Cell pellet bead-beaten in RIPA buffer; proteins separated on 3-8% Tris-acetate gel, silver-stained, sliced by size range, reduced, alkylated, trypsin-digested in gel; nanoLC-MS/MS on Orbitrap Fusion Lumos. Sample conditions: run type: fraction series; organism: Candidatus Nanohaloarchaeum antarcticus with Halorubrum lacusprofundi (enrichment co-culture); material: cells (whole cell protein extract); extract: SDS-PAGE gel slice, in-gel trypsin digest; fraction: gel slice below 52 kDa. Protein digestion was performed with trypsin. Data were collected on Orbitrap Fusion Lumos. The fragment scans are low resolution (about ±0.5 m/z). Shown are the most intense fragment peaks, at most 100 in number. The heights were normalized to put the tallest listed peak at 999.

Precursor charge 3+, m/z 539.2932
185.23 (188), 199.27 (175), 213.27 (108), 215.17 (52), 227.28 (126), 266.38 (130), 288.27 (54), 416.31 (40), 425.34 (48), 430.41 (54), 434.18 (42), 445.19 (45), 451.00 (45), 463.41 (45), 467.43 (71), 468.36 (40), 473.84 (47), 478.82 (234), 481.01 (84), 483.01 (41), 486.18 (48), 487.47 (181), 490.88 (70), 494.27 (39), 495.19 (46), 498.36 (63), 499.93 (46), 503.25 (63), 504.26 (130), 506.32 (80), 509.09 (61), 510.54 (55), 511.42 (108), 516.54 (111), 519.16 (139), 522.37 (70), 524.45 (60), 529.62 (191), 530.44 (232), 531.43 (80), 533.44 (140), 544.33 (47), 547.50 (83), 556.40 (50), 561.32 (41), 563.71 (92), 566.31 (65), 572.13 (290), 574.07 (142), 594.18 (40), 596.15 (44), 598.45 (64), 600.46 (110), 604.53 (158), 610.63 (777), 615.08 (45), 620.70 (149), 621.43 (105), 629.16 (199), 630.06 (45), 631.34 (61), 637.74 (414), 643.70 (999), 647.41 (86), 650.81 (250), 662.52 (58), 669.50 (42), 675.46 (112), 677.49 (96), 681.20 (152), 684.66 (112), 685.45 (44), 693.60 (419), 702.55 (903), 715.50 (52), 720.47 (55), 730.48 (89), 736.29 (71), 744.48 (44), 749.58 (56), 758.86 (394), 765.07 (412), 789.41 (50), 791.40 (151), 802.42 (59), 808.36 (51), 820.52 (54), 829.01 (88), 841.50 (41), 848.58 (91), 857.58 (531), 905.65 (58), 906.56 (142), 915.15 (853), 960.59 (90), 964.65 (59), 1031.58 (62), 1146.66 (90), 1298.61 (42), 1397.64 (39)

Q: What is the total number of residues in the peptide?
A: The peptide has 15 residues.

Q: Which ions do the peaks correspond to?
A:
m/z 185.23: a2
m/z 213.27: b2
m/z 481.01: y9 2+
m/z 487.47: y4 or b9 2+
m/z 574.07: y11 2+
m/z 629.16: y12-H2O 2+
m/z 637.74: y12 2+
m/z 643.70: y6
m/z 693.60: y13-H2O 2+
m/z 702.55: y13 2+
m/z 758.86: y7 or y14 2+
m/z 960.59: y9
m/z 1146.66: y11

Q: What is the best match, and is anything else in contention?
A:
1. VLEQDATTDGVAIRK [confident, 99%]

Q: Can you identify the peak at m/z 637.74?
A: m/z 637.74 is identified as y12 2+, representing the last 12 residues (QDATTDGVAIRK), charge 2+.

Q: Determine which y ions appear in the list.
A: y6, y9, y11, y12 and y13.